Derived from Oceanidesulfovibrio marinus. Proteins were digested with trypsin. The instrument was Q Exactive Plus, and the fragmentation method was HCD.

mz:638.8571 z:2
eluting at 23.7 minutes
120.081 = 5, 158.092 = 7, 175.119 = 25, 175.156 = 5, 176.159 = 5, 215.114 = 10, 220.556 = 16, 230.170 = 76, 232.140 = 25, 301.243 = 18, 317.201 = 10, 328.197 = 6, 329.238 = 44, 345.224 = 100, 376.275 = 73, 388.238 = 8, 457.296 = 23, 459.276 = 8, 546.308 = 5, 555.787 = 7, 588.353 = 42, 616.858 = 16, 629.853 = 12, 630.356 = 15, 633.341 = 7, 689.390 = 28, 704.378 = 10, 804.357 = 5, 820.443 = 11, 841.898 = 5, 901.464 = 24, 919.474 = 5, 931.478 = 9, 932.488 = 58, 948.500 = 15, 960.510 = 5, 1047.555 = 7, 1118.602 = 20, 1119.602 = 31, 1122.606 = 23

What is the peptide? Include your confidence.
(tmt)-SAASSALDIGR
Match confidence: 0.99

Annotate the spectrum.
175.119 (y1) | 232.140 (y2) | 345.224 (y3) | 960.510 (y10) | 317.201 (b1) | 388.238 (b2) | 459.276 (b3) | 546.308 (b4) | 633.341 (b5) | 704.378 (b6) | 932.488 (b8) | 158.092 (y1-17) | 215.114 (y2-17) | 328.197 (y3-17) | 629.853 (parent-18(2+)) | 230.170 (whole tag) | 630.356 (parent-18(2+) isotope)

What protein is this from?
Biotin--[acetyl-CoA-carboxylase] ligase (E8L03_04530, A0ABX6NCA9), residues 74 to 84 (not unique: other genes encoding it, 1).